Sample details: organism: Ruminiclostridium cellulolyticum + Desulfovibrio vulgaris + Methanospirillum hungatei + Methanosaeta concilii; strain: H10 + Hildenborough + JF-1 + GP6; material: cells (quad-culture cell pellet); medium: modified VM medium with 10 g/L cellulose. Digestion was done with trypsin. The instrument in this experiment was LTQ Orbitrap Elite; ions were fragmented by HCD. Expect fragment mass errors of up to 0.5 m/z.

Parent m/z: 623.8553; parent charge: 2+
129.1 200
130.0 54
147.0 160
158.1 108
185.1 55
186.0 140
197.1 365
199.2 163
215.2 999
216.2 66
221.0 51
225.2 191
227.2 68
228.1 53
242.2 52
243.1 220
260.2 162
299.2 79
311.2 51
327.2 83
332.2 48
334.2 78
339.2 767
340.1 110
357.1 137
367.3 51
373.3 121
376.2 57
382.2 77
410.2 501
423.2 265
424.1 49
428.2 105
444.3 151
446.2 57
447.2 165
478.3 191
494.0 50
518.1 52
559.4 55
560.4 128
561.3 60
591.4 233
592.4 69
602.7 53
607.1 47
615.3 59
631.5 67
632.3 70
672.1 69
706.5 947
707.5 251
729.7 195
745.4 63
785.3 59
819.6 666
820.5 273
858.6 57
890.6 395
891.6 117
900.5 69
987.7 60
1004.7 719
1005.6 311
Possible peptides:
- EINAIDFALLK, probability 50%
- ELNAIDFALLK, probability 50%
These differ only by I and L, which have the same mass.
Neutral mass: 1245.696 Da
Ions assigned for the first candidate: 215.2 is a2, 706.5 is y6, 339.2 is b3-H2O, 1004.7 is y9, 819.6 is y7, 410.2 is b4-H2O or y7++, 890.6 is y8, 1005.6 is y9 isotope, 820.5 is y7 isotope, 707.5 is y6 isotope, 591.4 is y5, 243.1 is b2, 129.1 is y1-H2O, 225.2 is b2-H2O, 260.2 is y2, 147.0 is y1, 444.3 is y4, 357.1 is b3, 373.3 is y3, 891.6 is y8 isotope, 428.2 is b4, 592.4 is y5 isotope, 785.3 is b7-H2O, 559.4 is y10++, 242.2 is y2-H2O